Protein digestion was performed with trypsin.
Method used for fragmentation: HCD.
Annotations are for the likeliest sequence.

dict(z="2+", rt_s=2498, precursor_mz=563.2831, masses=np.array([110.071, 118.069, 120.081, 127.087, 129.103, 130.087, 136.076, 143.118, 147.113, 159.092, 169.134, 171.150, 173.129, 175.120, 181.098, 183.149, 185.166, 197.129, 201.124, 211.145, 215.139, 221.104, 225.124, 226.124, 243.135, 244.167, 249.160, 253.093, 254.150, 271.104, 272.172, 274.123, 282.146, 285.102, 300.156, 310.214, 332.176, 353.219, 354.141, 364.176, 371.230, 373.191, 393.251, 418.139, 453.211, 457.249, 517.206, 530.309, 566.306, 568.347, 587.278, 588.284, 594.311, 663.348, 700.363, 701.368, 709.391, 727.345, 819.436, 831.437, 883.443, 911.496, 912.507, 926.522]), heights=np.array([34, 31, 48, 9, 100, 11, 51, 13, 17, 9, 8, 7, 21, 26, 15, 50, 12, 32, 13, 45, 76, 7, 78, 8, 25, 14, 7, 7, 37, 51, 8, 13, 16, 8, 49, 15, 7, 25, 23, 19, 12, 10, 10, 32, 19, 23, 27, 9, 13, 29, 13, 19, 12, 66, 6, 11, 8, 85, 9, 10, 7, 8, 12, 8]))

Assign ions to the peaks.
110.07 = Imm-H, 215.14 = a2, 225.12 = b2-H2O, 226.12 = b2-H2O isotope, 243.14 = b2, 253.09 = y2-H2O, 254.15 = GVP internal, 271.10 = y2, 282.15 = b3-H2O, 300.16 = b3, 310.21 = VPI internal, 332.18 = y6-CH4SO++, 354.14 = y3-CH4SO, 364.18 = y6++, 418.14 = y3, 453.21 = y4-CH4SO, 457.25 = PIVM(+15.99) internal, 517.21 = y4, 594.31 = PIVM(+15.99)H internal, 663.35 = y6-CH4SO, 727.35 = y6, 819.44 = y8-CH4SO, 883.44 = y8

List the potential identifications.
ELGVPIVM(+15.99)HD
Probability correct: 0.99
Close rivals: none